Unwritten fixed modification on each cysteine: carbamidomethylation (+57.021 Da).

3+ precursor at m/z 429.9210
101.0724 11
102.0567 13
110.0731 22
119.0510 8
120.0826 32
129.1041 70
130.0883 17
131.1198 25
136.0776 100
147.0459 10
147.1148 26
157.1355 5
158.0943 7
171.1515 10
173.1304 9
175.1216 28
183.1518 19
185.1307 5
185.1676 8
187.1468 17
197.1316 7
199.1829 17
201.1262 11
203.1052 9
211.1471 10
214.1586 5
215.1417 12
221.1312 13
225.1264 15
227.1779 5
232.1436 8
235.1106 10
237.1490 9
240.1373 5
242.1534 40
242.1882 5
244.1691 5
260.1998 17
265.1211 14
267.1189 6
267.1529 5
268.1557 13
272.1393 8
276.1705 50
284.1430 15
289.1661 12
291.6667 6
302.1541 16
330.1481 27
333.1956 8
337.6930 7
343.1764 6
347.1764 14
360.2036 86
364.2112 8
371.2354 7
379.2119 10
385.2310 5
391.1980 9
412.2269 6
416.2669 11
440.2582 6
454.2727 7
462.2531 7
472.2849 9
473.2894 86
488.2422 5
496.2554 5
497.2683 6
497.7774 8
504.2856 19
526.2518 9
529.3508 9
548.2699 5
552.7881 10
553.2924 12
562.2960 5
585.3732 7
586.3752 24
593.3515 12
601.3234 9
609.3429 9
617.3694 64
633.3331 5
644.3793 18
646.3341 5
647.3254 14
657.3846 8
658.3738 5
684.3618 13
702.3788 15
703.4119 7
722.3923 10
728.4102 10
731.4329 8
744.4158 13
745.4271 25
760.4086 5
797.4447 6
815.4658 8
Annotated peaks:
  175.1216 y1+ +R
  289.1661 y2+ +N
  360.2036 y3+ +A
  473.2894 y4+ +L
  237.1490 y4++
  586.3752 y5+ +L
  488.2422 b4+
  601.3234 b5+ +L
  702.3788 b6+ +T
  815.4658 b7+ +L
  158.0943 y1-NH3+
  272.1393 y2-NH3+
  343.1764 y3-NH3+
  684.3618 b6-H2O+
  797.4447 b7-H2O+
  203.1052 a2+
  644.3793 prec++
  371.2354 internal-KEL
  472.2849 internal-KELT
  102.0567 immonium E
Shortlist:
1. TEKELTLLANR | almost certain
Chemical formula: C55H98N16O19
Theoretical neutral mass: 1286.7194 Da
Precursor mass error: +16.9 ppm
Backbone bonds with an ion: 7 of 10
Protein match: 2-succinyl-5-enolpyruvyl-6-hydroxy-3-cyclohexene-1-carboxylate synthase (menD, A0AAW9JUB2)

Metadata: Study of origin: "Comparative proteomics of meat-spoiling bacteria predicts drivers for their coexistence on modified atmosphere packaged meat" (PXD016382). Enzyme used for proteolysis: trypsin. The peptide ions were fragmented by HCD; the mass spectrometer was Q Exactive HF-X.